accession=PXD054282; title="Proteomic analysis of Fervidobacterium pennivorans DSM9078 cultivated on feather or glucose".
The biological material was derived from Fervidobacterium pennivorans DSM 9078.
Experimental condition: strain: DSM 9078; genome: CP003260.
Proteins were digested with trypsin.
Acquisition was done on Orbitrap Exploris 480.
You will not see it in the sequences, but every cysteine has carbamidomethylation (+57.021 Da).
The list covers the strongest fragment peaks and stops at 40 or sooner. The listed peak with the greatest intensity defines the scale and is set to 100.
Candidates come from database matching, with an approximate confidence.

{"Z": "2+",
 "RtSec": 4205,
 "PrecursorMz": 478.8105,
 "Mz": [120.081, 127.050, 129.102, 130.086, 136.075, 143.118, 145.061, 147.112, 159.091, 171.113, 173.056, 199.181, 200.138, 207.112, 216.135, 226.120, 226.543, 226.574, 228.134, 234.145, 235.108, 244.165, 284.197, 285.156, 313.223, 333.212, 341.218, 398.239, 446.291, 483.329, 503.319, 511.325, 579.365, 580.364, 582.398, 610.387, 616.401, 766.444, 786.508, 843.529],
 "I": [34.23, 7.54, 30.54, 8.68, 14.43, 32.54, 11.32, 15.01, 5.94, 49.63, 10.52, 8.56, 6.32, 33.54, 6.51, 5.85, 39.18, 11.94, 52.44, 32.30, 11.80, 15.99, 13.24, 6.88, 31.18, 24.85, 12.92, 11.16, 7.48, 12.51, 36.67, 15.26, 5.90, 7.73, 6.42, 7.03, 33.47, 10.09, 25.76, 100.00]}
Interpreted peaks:
y1-18	129.102
y1-17	130.086
a2	143.118
y1	147.112
b2	171.113
a3	200.138
y2-18	216.135
b3	228.134
y2	234.145
int(GLI)	284.197
a4	313.223
y3	333.212
b4	341.218
a6	483.329
y5	503.319
b6	511.325
y6	616.401
y8	786.508
y9	843.529
ID: IGGLIGLVSK
Certainty: firm, 99%
Modified residues: none | Matched intensity: 66% | Bonds covered: 9 of 9 | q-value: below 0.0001 | Protein's organism: Fervidobacterium pennivorans | Residues the ladder does not order: none